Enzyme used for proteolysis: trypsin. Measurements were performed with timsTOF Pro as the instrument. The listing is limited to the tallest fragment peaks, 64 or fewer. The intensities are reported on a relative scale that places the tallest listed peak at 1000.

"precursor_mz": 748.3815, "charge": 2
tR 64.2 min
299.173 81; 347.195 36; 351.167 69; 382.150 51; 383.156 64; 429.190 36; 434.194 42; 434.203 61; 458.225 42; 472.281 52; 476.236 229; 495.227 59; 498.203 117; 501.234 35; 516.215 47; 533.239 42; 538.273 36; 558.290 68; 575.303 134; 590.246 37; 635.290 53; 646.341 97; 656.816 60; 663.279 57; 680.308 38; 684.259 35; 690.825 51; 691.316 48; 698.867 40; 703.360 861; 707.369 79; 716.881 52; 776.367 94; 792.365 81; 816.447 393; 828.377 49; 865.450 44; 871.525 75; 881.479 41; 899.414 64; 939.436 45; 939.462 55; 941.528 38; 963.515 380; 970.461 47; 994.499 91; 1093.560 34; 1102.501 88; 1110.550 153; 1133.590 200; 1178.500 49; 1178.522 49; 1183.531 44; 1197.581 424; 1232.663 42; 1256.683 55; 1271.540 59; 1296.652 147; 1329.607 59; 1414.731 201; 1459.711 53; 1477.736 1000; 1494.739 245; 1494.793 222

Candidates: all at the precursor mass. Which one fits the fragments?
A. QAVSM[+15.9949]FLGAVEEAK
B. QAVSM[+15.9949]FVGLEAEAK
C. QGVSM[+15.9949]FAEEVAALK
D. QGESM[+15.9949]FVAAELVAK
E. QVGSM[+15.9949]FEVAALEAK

Answer: A
b and y ions with a match: 13 for A, 9 for B, 0 for C, 0 for D and 1 for E.

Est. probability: 99%
Ions assigned: y3 = 347.195; y4 = 476.236; y5 = 575.303; y6 = 646.341; y7 = 703.360; y8 = 816.447; y9 = 963.515; y10 = 1110.550; y11 = 1197.581; y12 = 1296.652; b3 = 299.173; b5 = 533.239; b6 = 680.308; y4-18 = 458.225; y11-64 = 1133.590; b5-17 = 516.215; b6-17 = 663.279; b7-17 = 776.367; int SM[+15.9949]FL = 495.227